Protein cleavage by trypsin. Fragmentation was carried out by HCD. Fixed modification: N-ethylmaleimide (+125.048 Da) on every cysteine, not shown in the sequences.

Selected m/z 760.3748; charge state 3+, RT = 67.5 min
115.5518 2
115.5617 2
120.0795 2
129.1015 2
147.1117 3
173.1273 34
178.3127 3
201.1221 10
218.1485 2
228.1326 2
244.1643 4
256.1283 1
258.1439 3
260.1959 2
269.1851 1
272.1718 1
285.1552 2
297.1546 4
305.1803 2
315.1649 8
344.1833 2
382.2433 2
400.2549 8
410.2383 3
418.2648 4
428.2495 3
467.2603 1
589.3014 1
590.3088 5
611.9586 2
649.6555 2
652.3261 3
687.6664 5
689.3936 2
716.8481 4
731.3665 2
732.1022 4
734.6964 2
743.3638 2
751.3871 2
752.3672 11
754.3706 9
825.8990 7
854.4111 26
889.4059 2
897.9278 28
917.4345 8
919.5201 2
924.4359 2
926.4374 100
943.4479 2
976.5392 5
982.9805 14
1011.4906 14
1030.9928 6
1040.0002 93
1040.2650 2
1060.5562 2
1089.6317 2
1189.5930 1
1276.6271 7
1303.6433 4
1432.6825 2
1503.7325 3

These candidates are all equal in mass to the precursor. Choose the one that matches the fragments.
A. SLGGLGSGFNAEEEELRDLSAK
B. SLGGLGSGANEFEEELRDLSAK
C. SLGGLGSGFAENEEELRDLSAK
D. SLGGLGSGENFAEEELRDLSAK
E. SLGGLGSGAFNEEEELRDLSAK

Best fit: C

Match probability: 99%
Fragment assignments: 120.0795 imm F; 129.1015 y1-H2O; 147.1117 y1; 173.1273 a2; 201.1221 b2; 218.1485 y2; 228.1326 internal-LGG; 258.1439 b3; 285.1552 internal-GGLG; 297.1546 b4-H2O; 305.1803 y3; 315.1649 b4; 400.2549 y4-H2O; 410.2383 b5-H2O; 418.2648 y4; 428.2495 b5; 467.2603 b6-H2O; 652.3261 y11++; 689.3936 y6; 716.8481 y12++; 731.3665 y21+++; 743.3638 y13-H2O++; 752.3672 y13++; 754.3706 precursor-H2O+++; 825.8990 y14++; 854.4111 y15++; 889.4059 y16-NH3++; 897.9278 y16++; 917.4345 y17-H2O++; 926.4374 y17++; 982.9805 y18++; 1011.4906 y19++; 1030.9928 y20-H2O++; 1040.0002 y20++; 1060.5562 y9; 1189.5930 y10; 1303.6433 y11; 1432.6825 y12; 1503.7325 y13